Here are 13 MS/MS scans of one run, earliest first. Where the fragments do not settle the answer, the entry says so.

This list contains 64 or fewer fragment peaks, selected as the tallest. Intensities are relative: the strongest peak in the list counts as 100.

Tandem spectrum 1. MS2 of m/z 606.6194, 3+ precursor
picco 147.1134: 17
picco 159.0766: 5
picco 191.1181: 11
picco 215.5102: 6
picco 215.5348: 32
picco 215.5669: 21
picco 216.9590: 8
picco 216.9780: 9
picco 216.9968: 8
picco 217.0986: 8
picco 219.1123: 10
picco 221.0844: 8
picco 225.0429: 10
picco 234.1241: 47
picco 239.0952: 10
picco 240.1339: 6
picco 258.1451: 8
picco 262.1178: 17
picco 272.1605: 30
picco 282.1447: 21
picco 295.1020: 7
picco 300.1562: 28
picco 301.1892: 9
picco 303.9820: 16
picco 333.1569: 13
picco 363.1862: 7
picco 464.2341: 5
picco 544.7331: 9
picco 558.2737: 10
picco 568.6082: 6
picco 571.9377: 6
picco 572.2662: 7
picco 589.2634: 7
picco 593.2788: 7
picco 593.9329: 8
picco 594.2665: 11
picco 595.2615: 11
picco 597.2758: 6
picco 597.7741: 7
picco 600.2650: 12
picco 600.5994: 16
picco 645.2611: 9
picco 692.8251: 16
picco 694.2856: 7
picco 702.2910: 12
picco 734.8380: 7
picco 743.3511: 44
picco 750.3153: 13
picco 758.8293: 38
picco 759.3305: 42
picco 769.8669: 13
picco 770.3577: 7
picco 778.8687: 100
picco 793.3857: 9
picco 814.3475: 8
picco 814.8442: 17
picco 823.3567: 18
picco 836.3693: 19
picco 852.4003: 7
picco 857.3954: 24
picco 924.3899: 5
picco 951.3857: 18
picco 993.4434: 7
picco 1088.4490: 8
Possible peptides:
1. NFATTSHRNTEEEGPK	0.90
Peaks accounted for: y1 147.1134 | a2 234.1241 | b2 262.1178 | y3 301.1892 | b3 333.1569 | y15(3+) 568.6082 | y12(2+) 692.8251 | y13-NH3(2+) 734.8380 | y13(2+) 743.3511 | b7 759.3305 | y14-H2O(2+) 769.8669 | y14-NH3(2+) 770.3577 | y14(2+) 778.8687 | b15(2+) 836.3693 | y15(2+) 852.4003

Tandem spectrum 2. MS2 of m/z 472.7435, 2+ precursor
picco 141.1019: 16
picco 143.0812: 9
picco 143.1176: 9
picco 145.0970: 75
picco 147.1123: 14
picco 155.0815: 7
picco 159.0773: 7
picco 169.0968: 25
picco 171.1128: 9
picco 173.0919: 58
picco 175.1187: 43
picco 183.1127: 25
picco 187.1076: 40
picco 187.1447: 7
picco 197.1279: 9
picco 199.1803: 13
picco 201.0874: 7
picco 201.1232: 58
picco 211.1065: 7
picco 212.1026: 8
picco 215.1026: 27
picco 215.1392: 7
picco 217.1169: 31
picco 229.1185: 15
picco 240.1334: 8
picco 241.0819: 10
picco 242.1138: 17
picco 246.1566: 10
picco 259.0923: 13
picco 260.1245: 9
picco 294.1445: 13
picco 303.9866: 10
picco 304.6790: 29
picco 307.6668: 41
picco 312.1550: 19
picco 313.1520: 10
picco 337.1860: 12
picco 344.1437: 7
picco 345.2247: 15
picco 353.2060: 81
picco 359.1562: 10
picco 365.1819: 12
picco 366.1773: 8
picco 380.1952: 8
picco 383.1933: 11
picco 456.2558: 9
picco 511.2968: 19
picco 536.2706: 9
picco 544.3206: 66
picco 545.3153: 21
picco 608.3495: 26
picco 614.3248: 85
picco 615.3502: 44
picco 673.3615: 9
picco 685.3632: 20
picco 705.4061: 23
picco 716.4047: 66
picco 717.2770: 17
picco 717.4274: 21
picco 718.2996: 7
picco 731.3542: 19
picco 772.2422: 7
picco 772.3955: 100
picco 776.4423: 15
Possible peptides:
1. TASAPNLDR	0.99
Peaks accounted for: a2 145.0970 | b2-H2O 155.0815 | b2 173.0919 | y1 175.1187 | b3-H2O 242.1138 | b3 260.1245 | y5(2+) 307.6668 | b4-H2O 313.1520 | y5 614.3248 | y6 685.3632 | y7 772.3955

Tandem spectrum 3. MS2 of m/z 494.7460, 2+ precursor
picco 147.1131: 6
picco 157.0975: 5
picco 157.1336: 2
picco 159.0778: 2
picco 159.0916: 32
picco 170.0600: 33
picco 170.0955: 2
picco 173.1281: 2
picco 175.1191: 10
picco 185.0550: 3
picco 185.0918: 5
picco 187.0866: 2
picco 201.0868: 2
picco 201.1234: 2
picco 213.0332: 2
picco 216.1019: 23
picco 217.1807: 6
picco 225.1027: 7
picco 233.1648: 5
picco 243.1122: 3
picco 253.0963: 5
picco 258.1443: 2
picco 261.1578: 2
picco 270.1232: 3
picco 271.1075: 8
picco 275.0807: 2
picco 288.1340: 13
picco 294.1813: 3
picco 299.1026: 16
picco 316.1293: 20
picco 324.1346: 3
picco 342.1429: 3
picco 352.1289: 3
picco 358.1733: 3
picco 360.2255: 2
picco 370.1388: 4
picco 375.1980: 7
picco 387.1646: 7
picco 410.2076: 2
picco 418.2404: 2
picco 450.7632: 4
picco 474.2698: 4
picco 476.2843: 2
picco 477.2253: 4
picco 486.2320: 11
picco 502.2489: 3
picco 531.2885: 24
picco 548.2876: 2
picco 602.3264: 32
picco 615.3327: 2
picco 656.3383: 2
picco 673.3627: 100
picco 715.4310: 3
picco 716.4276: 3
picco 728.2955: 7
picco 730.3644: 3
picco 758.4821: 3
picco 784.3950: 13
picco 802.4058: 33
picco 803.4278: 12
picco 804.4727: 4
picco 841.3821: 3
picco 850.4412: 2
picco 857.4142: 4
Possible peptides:
1. WEAAGVAER	0.99
Peaks accounted for: int. GV 157.0975 | imm. W 159.0916 | y1 175.1191 | int. EA 201.0868 | a2 288.1340 | b2 316.1293 | y3-NH3 358.1733 | y3 375.1980 | b3 387.1646 | y4 474.2698 | precursor-NH3(2+) 486.2320 | y5 531.2885 | y6 602.3264 | y7-NH3 656.3383 | y7 673.3627 | y8-H2O 784.3950 | y8 802.4058

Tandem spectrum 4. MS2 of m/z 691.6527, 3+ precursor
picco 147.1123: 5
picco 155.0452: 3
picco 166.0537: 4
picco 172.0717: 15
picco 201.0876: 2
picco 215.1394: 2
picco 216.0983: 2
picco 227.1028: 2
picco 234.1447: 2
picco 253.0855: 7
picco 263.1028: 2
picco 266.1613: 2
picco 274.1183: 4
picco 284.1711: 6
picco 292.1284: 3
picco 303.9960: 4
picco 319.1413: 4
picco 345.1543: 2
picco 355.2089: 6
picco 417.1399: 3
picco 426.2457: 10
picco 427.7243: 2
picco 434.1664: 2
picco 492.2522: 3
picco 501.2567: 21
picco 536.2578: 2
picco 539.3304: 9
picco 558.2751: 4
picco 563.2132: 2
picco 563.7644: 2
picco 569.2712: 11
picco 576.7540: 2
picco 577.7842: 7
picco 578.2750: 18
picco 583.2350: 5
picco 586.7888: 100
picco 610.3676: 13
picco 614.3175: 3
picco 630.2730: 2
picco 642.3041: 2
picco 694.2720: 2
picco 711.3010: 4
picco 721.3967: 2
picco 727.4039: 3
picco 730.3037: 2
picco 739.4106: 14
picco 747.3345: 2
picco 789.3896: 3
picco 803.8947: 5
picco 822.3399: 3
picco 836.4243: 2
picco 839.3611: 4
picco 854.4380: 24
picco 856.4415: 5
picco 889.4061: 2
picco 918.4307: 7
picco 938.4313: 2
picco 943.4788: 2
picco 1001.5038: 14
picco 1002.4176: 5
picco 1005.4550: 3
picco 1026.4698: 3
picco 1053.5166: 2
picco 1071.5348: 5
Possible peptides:
1. KINEELESQYQQSM(ox)DSK	0.90
Peaks accounted for: y1 147.1123 | y2 234.1447 | y5(2+) 292.1284 | y5 583.2350 | b5 614.3175 | y6-NH3 694.2720 | y6 711.3010 | b6 727.4039 | b13(2+) 789.3896 | y7-NH3 822.3399 | y7 839.3611 | b7 856.4415 | y8-CH4SO 938.4313 | b8 943.4788 | y8 1002.4176 | b9-H2O 1053.5166 | b9 1071.5348

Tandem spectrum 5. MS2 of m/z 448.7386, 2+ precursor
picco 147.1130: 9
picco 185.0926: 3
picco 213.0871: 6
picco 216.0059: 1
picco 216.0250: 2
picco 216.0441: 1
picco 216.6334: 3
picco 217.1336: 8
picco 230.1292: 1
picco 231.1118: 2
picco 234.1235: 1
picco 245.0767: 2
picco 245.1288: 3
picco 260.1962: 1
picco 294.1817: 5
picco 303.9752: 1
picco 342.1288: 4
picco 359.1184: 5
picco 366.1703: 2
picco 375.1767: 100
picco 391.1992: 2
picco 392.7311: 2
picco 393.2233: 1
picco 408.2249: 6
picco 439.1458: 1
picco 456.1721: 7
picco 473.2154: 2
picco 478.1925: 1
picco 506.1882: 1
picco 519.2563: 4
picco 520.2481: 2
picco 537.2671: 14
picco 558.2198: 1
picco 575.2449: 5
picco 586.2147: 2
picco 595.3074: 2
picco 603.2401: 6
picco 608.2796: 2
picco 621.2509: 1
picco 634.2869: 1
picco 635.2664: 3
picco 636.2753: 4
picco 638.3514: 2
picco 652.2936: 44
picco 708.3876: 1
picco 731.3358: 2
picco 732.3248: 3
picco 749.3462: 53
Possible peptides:
1. MVKENFK at M+1	0.85
Peaks accounted for: y1 147.1130 | y2 294.1817 | y3-NH3 391.1992 | y3 408.2249 | y4-H2O 519.2563 | y4 537.2671

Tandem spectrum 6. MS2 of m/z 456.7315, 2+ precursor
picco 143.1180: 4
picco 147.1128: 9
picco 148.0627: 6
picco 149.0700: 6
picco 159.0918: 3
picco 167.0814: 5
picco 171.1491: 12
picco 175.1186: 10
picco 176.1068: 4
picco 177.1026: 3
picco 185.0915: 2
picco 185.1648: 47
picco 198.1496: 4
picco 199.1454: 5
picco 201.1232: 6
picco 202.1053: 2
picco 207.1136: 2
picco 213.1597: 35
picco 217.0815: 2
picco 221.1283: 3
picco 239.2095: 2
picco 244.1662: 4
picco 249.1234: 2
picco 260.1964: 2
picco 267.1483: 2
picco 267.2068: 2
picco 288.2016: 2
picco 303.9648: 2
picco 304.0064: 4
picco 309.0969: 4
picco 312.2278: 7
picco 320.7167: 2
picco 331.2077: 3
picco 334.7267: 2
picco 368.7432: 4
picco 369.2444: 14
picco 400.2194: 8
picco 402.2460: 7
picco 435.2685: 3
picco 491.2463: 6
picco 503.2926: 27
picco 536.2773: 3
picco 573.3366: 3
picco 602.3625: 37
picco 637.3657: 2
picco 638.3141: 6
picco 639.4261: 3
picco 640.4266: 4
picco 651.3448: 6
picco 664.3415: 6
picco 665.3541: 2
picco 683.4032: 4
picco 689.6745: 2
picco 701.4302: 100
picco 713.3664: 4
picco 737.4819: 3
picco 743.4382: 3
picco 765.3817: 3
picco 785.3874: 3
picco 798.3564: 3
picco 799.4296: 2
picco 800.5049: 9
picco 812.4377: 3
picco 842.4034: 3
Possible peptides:
1. FTQDVFR	0.85
Peaks accounted for: y1 175.1186 | a2 221.1283 | b2 249.1234 | y4 536.2773 | y5 664.3415 | y6 765.3817

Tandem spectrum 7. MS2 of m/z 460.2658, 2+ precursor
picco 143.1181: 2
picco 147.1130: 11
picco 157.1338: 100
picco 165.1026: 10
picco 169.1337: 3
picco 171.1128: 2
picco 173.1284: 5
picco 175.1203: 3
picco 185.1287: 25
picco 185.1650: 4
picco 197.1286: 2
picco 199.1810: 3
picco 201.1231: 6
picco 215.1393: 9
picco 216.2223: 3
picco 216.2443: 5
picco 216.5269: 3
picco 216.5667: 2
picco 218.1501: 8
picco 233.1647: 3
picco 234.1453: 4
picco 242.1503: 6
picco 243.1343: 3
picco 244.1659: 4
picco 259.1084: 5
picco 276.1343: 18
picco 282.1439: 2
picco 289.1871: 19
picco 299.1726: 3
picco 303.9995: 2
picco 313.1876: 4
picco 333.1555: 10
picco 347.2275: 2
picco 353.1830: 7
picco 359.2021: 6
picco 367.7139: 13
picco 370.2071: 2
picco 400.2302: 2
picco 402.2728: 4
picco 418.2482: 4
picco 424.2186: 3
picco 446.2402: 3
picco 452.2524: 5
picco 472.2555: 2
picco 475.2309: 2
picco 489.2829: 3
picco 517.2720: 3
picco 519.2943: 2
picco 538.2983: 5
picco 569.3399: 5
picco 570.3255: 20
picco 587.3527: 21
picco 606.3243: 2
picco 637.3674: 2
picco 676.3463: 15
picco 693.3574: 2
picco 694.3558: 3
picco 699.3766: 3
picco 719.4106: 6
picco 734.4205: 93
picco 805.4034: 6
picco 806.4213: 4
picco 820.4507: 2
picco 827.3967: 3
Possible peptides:
1. VTFQPLSK	0.90
Peaks accounted for: y1 147.1130 | a2 173.1284 | b2 201.1231 | y2 234.1453 | y3 347.2275 | y6 719.4106 | y7 820.4507
Another precursor seems to contribute: AIFQGIAAK, charge 2, m/z 459.77; its peaks: b2 185.1287 | y2 218.1501 | y3 289.1871 | y4 402.2728 | y6 587.3527 | y7 734.4205

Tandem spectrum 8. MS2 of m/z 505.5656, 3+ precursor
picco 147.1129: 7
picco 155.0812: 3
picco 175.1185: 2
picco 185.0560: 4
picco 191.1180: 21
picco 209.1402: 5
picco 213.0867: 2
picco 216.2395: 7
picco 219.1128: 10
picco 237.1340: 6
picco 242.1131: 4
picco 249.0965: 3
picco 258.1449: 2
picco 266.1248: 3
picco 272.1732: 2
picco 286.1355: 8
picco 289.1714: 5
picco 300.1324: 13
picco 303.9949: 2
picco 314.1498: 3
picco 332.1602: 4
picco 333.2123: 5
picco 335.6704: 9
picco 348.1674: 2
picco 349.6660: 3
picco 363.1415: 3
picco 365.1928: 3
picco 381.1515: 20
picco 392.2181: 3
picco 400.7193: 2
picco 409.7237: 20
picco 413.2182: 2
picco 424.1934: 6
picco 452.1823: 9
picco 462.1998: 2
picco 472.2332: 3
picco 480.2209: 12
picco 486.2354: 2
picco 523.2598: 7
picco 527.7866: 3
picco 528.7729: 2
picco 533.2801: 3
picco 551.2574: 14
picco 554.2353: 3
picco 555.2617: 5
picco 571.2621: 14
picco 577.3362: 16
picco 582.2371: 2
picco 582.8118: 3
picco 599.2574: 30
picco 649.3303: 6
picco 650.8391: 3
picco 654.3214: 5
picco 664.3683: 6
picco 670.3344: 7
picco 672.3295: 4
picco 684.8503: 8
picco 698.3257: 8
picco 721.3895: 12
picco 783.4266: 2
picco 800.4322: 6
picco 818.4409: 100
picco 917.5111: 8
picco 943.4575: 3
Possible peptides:
1. DDNNLC(cam)LHFNPR	0.90
Peaks accounted for: y1 175.1185 | y2 272.1732 | y5(2+) 335.6704 | y6(2+) 392.2181 | y7(2+) 472.2332 | y8(2+) 528.7729 | y4 533.2801 | y5 670.3344 | y6 783.4266 | y7 943.4575

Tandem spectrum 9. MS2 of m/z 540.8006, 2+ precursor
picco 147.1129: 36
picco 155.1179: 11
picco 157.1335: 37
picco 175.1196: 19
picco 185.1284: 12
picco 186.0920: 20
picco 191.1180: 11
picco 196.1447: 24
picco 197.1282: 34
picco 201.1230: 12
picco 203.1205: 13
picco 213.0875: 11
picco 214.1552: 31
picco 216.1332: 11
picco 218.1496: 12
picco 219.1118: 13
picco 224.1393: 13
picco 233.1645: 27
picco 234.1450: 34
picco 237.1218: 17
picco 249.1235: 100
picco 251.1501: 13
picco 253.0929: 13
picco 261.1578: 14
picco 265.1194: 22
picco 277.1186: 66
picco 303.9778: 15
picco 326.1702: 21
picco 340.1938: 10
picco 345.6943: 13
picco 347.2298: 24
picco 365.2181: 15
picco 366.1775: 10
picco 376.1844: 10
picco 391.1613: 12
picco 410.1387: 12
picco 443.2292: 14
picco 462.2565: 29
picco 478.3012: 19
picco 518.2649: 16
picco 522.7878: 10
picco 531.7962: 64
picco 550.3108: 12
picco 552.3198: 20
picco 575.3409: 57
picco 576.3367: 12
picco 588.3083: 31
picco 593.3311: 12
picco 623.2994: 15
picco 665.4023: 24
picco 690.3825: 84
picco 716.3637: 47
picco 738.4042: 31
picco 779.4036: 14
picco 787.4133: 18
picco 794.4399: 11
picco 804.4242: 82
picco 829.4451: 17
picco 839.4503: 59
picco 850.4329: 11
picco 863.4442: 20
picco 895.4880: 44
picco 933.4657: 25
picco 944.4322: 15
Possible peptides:
1. QLTYLDISK	0.99
Peaks accounted for: y1 147.1129 | a2 214.1552 | y2-H2O 216.1332 | b2-H2O 224.1393 | y2 234.1450 | b3-NH3 326.1702 | y3 347.2298 | y4 462.2565 | precursor-H2O(2+) 531.7962 | y5 575.3409 | b6-H2O 716.3637 | y6 738.4042 | b7-H2O 829.4451 | y7 839.4503

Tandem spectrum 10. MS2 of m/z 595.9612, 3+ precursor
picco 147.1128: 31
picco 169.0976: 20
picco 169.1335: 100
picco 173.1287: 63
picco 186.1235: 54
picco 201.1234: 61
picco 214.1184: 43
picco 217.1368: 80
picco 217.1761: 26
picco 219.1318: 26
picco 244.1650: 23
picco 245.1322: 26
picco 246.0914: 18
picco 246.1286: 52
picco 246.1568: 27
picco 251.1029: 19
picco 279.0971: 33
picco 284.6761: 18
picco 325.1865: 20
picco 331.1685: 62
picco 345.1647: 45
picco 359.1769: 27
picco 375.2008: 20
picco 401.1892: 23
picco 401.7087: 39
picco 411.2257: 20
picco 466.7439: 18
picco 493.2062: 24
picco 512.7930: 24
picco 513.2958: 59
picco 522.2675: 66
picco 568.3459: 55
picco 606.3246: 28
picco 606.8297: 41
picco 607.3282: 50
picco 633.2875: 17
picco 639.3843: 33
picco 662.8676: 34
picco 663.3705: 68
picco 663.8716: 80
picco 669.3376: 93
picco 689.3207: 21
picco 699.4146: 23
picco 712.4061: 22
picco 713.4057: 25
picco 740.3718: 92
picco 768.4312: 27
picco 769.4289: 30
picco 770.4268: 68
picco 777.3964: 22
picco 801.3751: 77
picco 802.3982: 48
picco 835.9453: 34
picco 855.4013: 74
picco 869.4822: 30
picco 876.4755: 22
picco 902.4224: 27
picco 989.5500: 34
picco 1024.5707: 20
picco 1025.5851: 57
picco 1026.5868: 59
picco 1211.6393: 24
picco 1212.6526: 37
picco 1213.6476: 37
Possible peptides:
1. C(cam)IPALESITPANEDQK	0.90
Peaks accounted for: y1 147.1128 | a2 246.1286 | y7(2+) 401.1892 | y5 633.2875 | y7 801.3751 | y8 902.4224
Another precursor seems to contribute: GDYDAFFEAR, charge 2, m/z 595.76; its peaks: y2 246.1568 | y3 375.2008 | y4 522.2675 | y5 669.3376 | y6 740.3718 | y7 855.4013

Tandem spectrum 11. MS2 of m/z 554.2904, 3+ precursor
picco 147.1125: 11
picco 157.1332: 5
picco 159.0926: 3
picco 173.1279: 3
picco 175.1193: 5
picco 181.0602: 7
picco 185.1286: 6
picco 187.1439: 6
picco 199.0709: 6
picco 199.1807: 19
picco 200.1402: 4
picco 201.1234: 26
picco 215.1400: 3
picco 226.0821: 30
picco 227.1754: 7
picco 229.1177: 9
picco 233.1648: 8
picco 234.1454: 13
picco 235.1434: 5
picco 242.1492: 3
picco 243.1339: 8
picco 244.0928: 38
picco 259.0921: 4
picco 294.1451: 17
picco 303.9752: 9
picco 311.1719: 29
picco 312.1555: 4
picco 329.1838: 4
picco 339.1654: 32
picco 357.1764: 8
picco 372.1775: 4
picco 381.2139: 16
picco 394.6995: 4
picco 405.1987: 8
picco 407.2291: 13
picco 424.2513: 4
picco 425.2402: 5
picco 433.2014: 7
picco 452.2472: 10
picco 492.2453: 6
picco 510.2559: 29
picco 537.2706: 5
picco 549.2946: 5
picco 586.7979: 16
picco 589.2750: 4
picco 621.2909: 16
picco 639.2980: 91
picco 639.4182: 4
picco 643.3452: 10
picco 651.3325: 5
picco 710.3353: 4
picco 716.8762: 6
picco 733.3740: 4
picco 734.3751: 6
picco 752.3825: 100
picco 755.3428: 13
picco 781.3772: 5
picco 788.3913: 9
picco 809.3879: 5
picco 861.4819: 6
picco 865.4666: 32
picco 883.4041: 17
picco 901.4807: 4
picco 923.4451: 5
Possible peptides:
1. DLFIGDVIHNAGPHR	0.90
Peaks accounted for: y1 175.1193 | a2 201.1234 | b2 229.1177 | y7(2+) 394.6995 | y11(2+) 586.7979 | y12(2+) 643.3452 | y6 651.3325 | y13(2+) 716.8762 | y7 788.3913 | y8 901.4807
Another precursor seems to contribute: ENILEEFSK, charge 2, m/z 554.78; its peaks: y1 147.1125 | y2 234.1454 | b2 244.0928 | b3 357.1764 | y3 381.2139 | y4 510.2559 | y5 639.2980 | y6 752.3825 | y7 865.4666

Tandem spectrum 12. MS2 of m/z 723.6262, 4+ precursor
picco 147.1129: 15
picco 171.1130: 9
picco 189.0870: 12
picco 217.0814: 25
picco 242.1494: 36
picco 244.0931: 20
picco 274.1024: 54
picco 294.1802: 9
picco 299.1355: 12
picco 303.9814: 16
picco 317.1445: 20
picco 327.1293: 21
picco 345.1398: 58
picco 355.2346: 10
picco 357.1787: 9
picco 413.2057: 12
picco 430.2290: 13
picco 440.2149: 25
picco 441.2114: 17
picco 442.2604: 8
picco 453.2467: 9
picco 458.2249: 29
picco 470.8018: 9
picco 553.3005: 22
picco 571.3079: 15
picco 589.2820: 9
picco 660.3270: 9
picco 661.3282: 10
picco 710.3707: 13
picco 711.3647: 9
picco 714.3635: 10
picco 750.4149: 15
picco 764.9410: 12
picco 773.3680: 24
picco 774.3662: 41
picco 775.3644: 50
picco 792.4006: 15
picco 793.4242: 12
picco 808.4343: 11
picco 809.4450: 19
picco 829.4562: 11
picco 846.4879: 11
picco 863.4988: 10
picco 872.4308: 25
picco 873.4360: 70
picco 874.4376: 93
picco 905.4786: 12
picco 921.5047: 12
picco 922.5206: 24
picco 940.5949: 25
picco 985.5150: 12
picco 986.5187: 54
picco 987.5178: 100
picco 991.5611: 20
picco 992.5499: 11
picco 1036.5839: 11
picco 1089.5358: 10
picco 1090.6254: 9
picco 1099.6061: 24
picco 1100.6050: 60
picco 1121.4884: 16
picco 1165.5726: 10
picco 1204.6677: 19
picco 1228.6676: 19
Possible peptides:
1. TFSHELSDFGLESTTGEIPVVAVRTAK	0.60
Peaks accounted for: y1 147.1129 | y9(2+) 470.8018 | y16(3+) 553.3005 | y15(2+) 764.9410 | y16(2+) 829.4562 | y9 940.5949 | b10 1121.4884
Another precursor seems to contribute: LQNVQIALDYLR, charge 2, m/z 723.41; its peaks: b2 242.1494 | y6 750.4149 | y7 863.4988 | y8 991.5611 | y9 1090.6254 | y10 1204.6677

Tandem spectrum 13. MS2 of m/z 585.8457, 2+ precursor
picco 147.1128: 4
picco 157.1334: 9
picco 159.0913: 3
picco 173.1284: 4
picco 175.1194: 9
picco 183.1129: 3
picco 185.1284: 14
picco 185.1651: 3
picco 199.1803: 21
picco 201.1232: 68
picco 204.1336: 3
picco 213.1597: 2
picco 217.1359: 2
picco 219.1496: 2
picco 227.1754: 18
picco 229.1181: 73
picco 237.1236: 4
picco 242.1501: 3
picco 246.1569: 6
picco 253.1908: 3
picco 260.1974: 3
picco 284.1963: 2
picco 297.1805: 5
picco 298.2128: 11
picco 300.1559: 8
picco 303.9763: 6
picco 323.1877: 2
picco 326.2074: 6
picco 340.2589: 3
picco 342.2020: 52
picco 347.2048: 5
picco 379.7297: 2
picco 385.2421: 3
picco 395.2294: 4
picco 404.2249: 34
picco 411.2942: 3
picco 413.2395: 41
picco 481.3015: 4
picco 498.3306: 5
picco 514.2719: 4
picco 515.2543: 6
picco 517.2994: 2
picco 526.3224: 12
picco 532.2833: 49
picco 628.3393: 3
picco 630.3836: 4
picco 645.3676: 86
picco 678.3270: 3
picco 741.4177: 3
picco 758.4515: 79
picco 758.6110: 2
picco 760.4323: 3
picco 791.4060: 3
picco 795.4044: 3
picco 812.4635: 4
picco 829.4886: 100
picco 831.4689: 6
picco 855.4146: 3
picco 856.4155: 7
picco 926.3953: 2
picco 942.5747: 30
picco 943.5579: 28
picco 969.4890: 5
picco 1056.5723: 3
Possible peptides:
1. DLLALLQGTAR	0.99
Peaks accounted for: int. LA-CO 157.1334 | y1 175.1194 | int. LA 185.1284 | int. LL-CO 199.1803 | a2 201.1232 | int. LL 227.1754 | b2 229.1181 | int. LQ 242.1501 | y2 246.1569 | int. LLA 298.2128 | y6(2+) 323.1877 | b3 342.2020 | y3 347.2048 | y7(2+) 379.7297 | a4 385.2421 | b4-H2O 395.2294 | y4 404.2249 | int. LLAL 411.2942 | b4 413.2395 | a5 498.3306 | y5-H2O 514.2719 | y5-NH3 515.2543 | b5 526.3224 | y5 532.2833 | y6-NH3 628.3393 | y6 645.3676 | y7-NH3 741.4177 | y7 758.4515 | y8-NH3 812.4635 | y8 829.4886 | y9 942.5747

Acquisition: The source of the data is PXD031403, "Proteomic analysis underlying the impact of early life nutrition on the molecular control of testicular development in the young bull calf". This sample is of Bos taurus origin. Sample details: material: testes parenchyma. Cleavage enzyme: trypsin. MS instrument: Q Exactive | fragmentation: HCD.